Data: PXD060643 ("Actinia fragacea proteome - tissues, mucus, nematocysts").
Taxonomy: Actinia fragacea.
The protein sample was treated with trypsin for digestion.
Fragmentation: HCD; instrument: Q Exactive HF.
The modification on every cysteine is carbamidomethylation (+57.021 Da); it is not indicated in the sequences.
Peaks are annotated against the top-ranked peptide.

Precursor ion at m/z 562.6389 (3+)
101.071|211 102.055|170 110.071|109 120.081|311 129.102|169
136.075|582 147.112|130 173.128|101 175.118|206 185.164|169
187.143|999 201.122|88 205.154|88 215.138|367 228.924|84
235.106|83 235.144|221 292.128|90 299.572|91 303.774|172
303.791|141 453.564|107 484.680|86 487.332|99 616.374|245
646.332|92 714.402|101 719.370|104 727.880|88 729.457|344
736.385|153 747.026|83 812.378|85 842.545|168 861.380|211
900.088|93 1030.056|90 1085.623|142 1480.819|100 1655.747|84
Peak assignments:
y1+ 175.118
y4+ 487.332
y5+ 616.374
y6+ 729.457
y7+ 842.545
y9+ 1085.623
y12++ 736.385
b2+ 215.138
y12-NH3++ 727.880
a2+ 187.143
Imm-Q 101.071
Imm-E 102.055
Leading candidate: TLEEQNELLEALKR (high)
Elemental formula: C72H124N20O26 | Precursor error: -2.8 ppm | Explained intensity: 45% | Bonds covered: 7 of 13 | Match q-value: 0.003 | Protein match: Myosin heavy chain, striated muscle-like isoform X1 (LOC116299520, A0A6P8IE54) | Observed mass: 1684.895 Da | Residues whose order the peaks leave open: T1-L2, E3-Q5, N6-E7, A11-K13